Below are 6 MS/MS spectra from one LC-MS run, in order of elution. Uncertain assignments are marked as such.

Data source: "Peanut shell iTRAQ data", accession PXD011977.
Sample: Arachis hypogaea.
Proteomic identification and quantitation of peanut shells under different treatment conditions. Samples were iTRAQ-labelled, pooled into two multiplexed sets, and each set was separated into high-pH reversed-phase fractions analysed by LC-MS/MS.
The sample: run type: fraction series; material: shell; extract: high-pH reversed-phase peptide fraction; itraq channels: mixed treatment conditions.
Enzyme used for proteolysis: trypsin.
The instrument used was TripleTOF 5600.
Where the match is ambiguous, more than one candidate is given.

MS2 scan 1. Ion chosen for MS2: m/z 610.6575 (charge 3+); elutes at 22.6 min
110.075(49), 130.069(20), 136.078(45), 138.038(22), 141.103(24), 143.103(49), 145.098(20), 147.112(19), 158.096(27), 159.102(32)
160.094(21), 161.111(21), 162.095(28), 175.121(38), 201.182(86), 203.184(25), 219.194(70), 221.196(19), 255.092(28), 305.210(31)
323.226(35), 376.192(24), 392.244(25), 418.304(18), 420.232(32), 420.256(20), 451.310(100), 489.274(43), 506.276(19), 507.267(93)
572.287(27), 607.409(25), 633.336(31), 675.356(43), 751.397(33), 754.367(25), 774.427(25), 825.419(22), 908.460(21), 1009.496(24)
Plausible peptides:
1. (itraq8)-SDPFEEVN(deam)GVK(itraq8) (confidence 85%)
2. (itraq8)-SDPFEEVNGVK(itraq8) via the M+1 peak (confidence 5%)
Deamidation and a 13C precursor both add about 1 Da.
Mods: an iTRAQ 8-plex tag on the N-terminus, deamidation on N8 and an iTRAQ 8-plex tag on K11; Backbone bonds with an ion: 6 of 10
Peaks accounted for for the first candidate:
m/z 451.310: y1
m/z 607.409: y3
m/z 392.244: b1
m/z 507.267: b2
m/z 751.397: b4
m/z 1009.496: b6
m/z 305.210: intact tag

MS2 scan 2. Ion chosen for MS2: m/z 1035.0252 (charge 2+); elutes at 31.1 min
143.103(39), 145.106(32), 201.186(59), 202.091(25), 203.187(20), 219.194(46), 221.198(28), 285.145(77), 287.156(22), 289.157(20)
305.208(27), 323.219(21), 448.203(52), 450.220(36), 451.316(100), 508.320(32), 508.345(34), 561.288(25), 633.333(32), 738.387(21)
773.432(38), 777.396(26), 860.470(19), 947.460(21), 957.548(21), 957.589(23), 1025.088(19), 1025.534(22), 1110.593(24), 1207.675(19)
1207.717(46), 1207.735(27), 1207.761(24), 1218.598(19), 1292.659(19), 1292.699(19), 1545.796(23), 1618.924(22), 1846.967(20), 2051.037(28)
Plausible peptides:
1. (itraq8)-PMEDGLAEAIDDGK(itraq8) (confidence 70%)
Peaks accounted for:
m/z 451.316: y1
m/z 508.345: y2
m/z 738.387: y4
m/z 1292.699: y10
m/z 1218.598: b9

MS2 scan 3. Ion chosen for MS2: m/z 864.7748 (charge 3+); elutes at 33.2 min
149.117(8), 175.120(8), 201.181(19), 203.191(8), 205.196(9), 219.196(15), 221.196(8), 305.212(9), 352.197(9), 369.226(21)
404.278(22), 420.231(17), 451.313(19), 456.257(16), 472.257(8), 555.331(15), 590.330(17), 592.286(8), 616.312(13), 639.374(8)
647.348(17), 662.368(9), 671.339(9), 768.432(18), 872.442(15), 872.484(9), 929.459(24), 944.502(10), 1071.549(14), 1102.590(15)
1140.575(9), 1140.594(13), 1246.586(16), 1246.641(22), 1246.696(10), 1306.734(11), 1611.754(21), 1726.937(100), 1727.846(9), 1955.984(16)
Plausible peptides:
1. (itraq8)-VGEGPQAQC(cam)ISGFTALDVSPPR via the M+2 peak (confidence 90%)
Mods: an iTRAQ 8-plex tag on the N-terminus and carbamidomethylation on C9; Backbone bonds with an ion: 8 of 21; Protein's organism: Arachis hypogaea
Peaks accounted for:
m/z 175.120: y1
m/z 369.226: y3
m/z 456.257: y4
m/z 555.331: y5
m/z 1102.590: y10
m/z 1246.641: y12
m/z 404.278: b1
m/z 872.484: b6
m/z 352.197: y3-NH3
m/z 305.212: intact tag

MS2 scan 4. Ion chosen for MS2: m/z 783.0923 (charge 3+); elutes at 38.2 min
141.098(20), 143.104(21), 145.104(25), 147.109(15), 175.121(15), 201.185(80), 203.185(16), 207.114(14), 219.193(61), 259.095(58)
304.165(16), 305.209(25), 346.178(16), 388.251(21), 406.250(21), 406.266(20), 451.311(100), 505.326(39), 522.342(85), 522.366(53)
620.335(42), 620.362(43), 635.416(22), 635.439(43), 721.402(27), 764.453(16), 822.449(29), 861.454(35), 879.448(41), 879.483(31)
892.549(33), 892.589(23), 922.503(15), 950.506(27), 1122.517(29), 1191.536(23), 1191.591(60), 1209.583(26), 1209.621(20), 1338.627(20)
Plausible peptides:
1. (itraq8)-TVDTTGAGDSFVGSLLAK(itraq8) (confidence 99%)
Mods: an iTRAQ 8-plex tag on the N-terminus and an iTRAQ 8-plex tag on K18; Backbone bonds with an ion: 12 of 17
Peaks accounted for:
m/z 451.311: y1
m/z 522.366: y2
m/z 635.439: y3
m/z 892.589: y6
m/z 406.266: b1
m/z 505.326: b2
m/z 620.362: b3
m/z 721.402: b4
m/z 822.449: b5
m/z 879.483: b6
m/z 950.506: b7
m/z 1209.583: b10
m/z 861.454: b6-H2O
m/z 1191.591: b10-H2O
m/z 1338.627: b11-H2O
m/z 304.165: int FVG

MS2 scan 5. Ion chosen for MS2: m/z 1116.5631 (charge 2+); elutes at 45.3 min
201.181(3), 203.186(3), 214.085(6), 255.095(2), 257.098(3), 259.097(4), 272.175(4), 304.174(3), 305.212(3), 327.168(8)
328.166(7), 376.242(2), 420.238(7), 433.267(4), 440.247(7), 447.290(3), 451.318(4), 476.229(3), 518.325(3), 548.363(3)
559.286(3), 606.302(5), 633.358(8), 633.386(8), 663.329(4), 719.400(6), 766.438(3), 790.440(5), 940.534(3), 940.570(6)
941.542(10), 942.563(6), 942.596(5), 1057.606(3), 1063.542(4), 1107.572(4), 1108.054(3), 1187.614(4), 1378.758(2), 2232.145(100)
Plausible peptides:
1. (itraq8)-DWLASYETLTN(deam)YVVPR (confidence 30%)
2. (itraq8)-DWLASYETLTNYVVPR via the M+1 peak (confidence 10%)
Deamidation and a 13C precursor both add about 1 Da.
Peaks accounted for for the first candidate:
m/z 272.175: y2
m/z 420.238: b1
m/z 719.400: b3
m/z 790.440: b4
m/z 1107.572: precursor-H2O^2
m/z 1108.054: precursor-NH3^2
m/z 2232.145: precursor
m/z 305.212: intact tag

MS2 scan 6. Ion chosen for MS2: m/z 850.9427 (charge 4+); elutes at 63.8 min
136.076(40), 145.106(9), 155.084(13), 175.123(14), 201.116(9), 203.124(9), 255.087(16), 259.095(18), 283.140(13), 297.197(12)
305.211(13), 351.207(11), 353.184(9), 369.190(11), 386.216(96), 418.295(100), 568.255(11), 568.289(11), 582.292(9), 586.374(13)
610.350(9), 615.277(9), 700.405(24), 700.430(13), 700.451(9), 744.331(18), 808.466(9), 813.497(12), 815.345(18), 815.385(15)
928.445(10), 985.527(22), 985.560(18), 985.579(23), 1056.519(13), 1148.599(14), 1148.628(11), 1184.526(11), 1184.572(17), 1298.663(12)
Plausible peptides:
1. (itraq8)-LPANIGDYFLGPGLEQLIQQLAENDPNR via the M+1 peak (confidence 85%)
Mods: an iTRAQ 8-plex tag on the N-terminus; Backbone bonds with an ion: 10 of 27
Peaks accounted for:
m/z 386.216: y3
m/z 615.277: y5
m/z 744.331: y6
m/z 928.445: y8
m/z 1056.519: y9
m/z 1184.572: y10
m/z 418.295: b1
m/z 700.430: b4
m/z 985.560: b7
m/z 1148.628: b8
m/z 369.190: y3-NH3
m/z 283.140: int PAN
m/z 136.076: immonium Y
m/z 305.211: intact tag